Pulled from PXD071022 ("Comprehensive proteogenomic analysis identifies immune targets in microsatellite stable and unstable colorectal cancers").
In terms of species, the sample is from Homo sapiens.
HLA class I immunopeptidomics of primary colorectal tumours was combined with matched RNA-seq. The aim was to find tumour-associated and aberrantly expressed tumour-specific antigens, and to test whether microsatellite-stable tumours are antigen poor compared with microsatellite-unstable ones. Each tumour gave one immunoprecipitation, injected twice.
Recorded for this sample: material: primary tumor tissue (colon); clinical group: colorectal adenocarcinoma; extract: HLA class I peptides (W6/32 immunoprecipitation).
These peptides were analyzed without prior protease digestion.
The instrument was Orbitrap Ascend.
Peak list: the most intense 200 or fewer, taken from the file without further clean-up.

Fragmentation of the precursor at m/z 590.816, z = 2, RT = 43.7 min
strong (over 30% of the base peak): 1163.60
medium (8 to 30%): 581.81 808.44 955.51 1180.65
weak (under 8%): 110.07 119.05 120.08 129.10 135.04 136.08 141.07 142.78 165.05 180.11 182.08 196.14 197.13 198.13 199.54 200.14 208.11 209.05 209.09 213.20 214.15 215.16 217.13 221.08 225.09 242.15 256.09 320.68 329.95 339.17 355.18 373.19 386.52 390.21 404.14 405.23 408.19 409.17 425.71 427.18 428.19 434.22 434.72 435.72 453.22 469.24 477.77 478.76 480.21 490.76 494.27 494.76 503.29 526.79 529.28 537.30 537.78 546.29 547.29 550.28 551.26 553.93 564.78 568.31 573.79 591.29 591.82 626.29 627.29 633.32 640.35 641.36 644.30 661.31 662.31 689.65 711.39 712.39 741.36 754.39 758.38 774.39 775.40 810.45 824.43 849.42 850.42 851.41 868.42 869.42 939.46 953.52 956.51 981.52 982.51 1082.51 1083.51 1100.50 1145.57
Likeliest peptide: QPFPAHIGRSA (confidence 99%)
Mods: none; Monoisotopic mass: 1179.6149 Da; Matched intensity: 31%; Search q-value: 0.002; From protein: ARF GTPase-activating protein GIT2 (GIT2, Q14161); Position in protein: 542-552; Species: Homo sapiens
Marked peaks:
110.07	H immonium
120.08	F immonium
208.11	b2-H2O
209.09	b2-NH3
320.68	y6++
355.18	b3-H2O
373.19	b3
390.21	y4
494.27	b9-NH3++
503.29	y5
526.79	y10++
537.78	b10-NH3++
546.29	b10++
581.81	precursor-H2O++
640.35	y6
641.36	y6 M+1
661.31	b6-NH3
662.31	b6-NH3 M+1
711.39	y7
712.39	y7 M+1
774.39	b7-NH3
775.40	b7-NH3 M+1
808.44	y8
955.51	y9
956.51	y9 M+1